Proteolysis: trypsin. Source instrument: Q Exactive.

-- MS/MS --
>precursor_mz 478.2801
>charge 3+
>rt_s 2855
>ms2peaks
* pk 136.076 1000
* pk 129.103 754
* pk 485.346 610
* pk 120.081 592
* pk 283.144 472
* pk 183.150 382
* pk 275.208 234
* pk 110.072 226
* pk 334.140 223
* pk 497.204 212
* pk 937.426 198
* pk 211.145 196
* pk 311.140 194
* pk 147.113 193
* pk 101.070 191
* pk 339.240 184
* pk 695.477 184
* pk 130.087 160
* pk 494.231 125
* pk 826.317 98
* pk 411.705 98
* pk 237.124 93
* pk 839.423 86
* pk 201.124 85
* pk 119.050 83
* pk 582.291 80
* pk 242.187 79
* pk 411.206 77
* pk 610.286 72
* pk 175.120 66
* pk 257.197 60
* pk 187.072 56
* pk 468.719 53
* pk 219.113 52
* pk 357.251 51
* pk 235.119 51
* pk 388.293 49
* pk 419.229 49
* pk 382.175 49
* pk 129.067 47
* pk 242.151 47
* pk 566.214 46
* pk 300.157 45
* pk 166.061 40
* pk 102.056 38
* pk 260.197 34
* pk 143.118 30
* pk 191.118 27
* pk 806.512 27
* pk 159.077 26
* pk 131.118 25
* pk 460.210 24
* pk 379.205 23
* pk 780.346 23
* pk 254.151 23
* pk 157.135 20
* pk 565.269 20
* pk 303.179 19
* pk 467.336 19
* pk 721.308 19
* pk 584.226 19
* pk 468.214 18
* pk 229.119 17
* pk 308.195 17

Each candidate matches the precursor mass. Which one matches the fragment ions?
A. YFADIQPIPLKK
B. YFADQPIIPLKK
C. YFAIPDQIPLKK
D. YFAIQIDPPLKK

YFADIQPIPLKK, labeled A.

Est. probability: 99%
Identified fragments: 147.11 -> y1; 275.21 -> y2; 388.29 -> y3; 485.35 -> y4; 695.48 -> y6; 311.14 -> b2; 382.18 -> b3; 497.20 -> b4; 610.29 -> b5; 129.10 -> y1-18; 130.09 -> y1-17; 257.20 -> y2-18; 467.34 -> y4-18; 806.51 -> y7-17; 283.14 -> a2; 582.29 -> a5; 159.08 -> internal AD-28; 183.15 -> internal PI-28; 187.07 -> internal AD; 191.12 -> internal FA-28; 201.12 -> internal DI-28; 211.15 -> internal PI; 219.11 -> internal FA; 229.12 -> internal DI; 242.15 -> internal IQ; 242.19 -> internal LK; 300.16 -> internal ADI; 308.20 -> internal PIP; 334.14 -> internal FAD; 339.24 -> internal PLK; 101.07 -> immonium Q; 120.08 -> immonium F; 136.08 -> immonium Y